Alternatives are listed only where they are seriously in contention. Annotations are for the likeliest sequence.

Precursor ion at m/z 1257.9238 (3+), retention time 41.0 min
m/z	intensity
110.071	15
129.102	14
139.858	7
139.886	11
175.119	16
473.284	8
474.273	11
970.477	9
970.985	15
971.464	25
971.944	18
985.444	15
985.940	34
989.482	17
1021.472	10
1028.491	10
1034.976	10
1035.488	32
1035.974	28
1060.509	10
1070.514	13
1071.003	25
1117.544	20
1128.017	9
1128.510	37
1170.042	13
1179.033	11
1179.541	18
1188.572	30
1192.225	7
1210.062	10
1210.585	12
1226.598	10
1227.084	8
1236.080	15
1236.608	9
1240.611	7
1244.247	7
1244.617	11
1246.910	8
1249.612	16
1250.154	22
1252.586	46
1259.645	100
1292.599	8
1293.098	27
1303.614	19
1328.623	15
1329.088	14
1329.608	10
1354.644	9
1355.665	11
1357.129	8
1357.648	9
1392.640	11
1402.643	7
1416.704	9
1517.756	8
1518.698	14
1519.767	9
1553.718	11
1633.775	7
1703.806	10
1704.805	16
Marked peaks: immonium H = 110.071 | y1 = 175.119 | y4 = 473.284 | y19²⁺ = 970.477 | y19²⁺ iso1 = 970.985 | y9-H2O = 971.464 | b18²⁺ = 985.444 | b18²⁺ iso1 = 985.940 | y9 = 989.482 | b19²⁺ = 1034.976 | y10 = 1060.509 | b20²⁺ = 1070.514 | y11 = 1117.544 | b21²⁺ = 1128.017 | b22-NH3²⁺ = 1170.042 | y12 = 1188.572 | b24²⁺ = 1292.599 | y13 = 1303.614 | b13 = 1354.644 | y14 = 1416.704 | y15 = 1517.756 | y17 = 1703.806 | y17 iso1 = 1704.805
Proposed peptides:
1. AQGGIAAVWDRNDSFEDHVADTLDAGAGLCNEQAVR (90%)
Chemical formula: C158H243N49O57S | Calculated mass: 3770.7343 Da | Error: +4.0 ppm | Cleavages seen: 14 of 35 | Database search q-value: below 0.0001 | Organism: Akkermansia muciniphila | Neutral mass: 3770.750 Da

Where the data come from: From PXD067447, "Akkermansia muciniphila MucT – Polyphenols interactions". The sample comes from Akkermansia muciniphila ATCC BAA-835. The sample: strain: MucT (ATCC BAA-835); material: cells; medium: basal medium; treatment: vehicle control; time: 12 h. Proteins were proteolysed with trypsin. How were the spectra acquired? On Orbitrap Exploris 480, using HCD.